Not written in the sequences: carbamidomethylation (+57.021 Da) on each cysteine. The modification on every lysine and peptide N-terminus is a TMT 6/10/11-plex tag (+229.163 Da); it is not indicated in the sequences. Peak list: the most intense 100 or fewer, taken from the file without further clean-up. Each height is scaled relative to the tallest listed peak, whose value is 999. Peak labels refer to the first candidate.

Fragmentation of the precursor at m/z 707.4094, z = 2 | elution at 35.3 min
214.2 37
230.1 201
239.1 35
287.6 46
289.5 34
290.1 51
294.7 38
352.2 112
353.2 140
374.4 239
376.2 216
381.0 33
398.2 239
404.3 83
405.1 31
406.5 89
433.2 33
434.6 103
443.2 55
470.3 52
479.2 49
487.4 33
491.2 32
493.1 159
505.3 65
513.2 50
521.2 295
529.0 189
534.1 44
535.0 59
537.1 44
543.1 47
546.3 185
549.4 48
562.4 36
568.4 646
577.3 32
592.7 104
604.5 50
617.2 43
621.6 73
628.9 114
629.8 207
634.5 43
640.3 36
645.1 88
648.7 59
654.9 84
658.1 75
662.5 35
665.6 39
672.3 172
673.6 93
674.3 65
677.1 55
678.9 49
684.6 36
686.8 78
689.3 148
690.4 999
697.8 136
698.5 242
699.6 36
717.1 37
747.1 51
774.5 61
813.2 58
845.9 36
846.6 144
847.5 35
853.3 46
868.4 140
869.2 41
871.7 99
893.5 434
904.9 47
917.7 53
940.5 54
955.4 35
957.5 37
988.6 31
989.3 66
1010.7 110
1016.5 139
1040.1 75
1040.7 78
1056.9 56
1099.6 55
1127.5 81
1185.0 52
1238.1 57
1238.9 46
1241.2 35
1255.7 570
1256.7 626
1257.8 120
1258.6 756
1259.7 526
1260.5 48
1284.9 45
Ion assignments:
376.2  y1 +K
546.3  y3 +AV
893.5  y6 +PVE[Cation:Na]
1127.5  y8 +SF
521.2  b3 +GSF
868.4  b6 +PVE[Cation:Na]
493.1  a3
689.3  a5
698.5  p-H2O 2+
869.2  b6 iso1
Candidate: GSFPVEAVK with a sodium ion in place of a proton (+21.982 Da); the site is not settled, probability 90%
Protein: Pyruvate kinase PKLR (Pklr, P53657)
Precursor neutral mass: 1412.804 Da

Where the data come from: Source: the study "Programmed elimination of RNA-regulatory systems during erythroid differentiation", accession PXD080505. The study's record names Homo sapiens and Mus musculus. Sample conditions: material: sorted blood reticulocytes; method: TMT multiplexed, SPS-MS3 with FAIMS; fraction: BPRP fraction 08. The protein sample was treated with trypsin for digestion. Spectra were acquired by CID fragmentation. MS2 resolution: low (0.5 m/z tolerance).